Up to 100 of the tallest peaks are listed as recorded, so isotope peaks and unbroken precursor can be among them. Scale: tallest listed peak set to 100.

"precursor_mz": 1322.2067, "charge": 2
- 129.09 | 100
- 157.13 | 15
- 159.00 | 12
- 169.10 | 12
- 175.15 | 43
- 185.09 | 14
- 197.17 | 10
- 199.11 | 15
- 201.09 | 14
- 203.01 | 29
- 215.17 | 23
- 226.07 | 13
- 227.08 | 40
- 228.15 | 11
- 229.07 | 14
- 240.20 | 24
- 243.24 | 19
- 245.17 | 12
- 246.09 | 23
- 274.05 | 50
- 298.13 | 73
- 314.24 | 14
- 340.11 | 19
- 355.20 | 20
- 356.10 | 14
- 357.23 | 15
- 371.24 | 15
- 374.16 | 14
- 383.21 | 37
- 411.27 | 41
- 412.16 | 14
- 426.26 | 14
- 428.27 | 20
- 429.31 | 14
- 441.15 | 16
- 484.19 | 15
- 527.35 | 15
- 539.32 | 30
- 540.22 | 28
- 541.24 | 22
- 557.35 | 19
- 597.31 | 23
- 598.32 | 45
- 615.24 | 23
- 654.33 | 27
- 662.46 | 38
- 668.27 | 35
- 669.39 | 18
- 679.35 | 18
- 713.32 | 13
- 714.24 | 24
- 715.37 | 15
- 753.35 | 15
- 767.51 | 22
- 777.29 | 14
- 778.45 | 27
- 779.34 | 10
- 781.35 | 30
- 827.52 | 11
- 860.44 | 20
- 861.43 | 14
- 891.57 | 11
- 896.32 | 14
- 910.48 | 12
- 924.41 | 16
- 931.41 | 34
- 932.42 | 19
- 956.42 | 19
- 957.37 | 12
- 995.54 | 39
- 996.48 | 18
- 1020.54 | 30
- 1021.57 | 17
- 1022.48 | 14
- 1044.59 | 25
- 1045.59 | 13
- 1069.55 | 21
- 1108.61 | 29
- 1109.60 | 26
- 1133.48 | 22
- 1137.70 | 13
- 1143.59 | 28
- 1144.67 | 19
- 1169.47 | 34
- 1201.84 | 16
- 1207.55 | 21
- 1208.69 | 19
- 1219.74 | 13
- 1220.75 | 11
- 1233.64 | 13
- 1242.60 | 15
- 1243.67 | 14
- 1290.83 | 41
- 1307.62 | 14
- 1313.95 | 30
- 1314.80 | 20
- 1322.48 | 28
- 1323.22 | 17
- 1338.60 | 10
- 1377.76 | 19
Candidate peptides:
- LEKPEAIENLEAVVLAFDAVM[+15.9949]VAR | firm
PTMs: oxidation on M21
Theoretical neutral mass: 2642.3989 Da
Matched intensity: 22%
Bonds covered: 16 of 23
From protein: Pyruvate kinase (pyk, I7GAS3)
Location: 219-242
Labelled peaks: 175.15 = y1, 246.09 = y2, 662.46 = y6, 777.29 = y7, 924.41 = y8, 995.54 = y9, 1108.61 = y10, 1207.55 = y11, 1377.76 = y13, 243.24 = b2, 371.24 = b3, 597.31 = b5, 668.27 = b6, 781.35 = b7, 910.48 = b8, 1137.70 = b10, 157.13 = y1-H2O, 215.17 = a2, 669.39 = b6 isotope, 996.48 = y9 isotope, 1208.69 = y11 isotope

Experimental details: The specimen is from Mycolicibacterium smegmatis. Sample details: material: whole cells; medium: Middlebrook 7H9; time: mid-exponential phase (OD600 0.8); genotype: nagA deletion mutant. Proteins were cut into peptides with trypsin. Instrument = Orbitrap Fusion. MS2 resolution: low (0.5 m/z tolerance).